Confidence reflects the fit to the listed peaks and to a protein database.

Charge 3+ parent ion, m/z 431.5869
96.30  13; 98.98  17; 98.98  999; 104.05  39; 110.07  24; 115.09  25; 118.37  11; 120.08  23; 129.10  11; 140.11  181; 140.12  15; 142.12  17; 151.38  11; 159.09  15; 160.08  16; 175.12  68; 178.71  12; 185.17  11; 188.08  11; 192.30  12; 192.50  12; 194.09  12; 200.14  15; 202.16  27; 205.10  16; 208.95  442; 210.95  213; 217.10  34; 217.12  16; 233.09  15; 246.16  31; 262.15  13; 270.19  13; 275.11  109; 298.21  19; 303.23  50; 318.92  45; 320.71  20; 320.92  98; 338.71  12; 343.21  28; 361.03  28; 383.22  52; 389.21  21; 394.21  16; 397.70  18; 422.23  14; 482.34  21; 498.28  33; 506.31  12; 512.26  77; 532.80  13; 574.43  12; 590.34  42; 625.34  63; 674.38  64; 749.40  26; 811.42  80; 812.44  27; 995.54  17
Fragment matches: y6 at 811.42, y4 at 512.26, y1 at 175.12, y5 at 625.34, y3 at 383.22, y8++ at 590.34, y7++ at 498.28, y2 at 246.16, imm. H at 110.07, b3 at 482.34, b2 at 298.21, y6-NH3++ at 397.70, y7 at 995.54, imm. W at 159.09
Peptide matches:
- IK(+56.03)K(+56.03)WLEHAR - 90%
Modifications: propionylation on K2 and propionylation on K3
Error: -0.9 ppm
Share of listed intensity explained: 16%
Cleavages seen: 8 of 8
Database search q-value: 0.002
Organism: Homo sapiens

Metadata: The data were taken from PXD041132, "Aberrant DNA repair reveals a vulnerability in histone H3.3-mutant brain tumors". Species sampled: Homo sapiens. The sample: strain: U2OS; material: cells (histone gel bands from total extract). Enzymatic digestion was performed using trypsin. Spectra were recorded on Q Exactive HF using HCD fragmentation.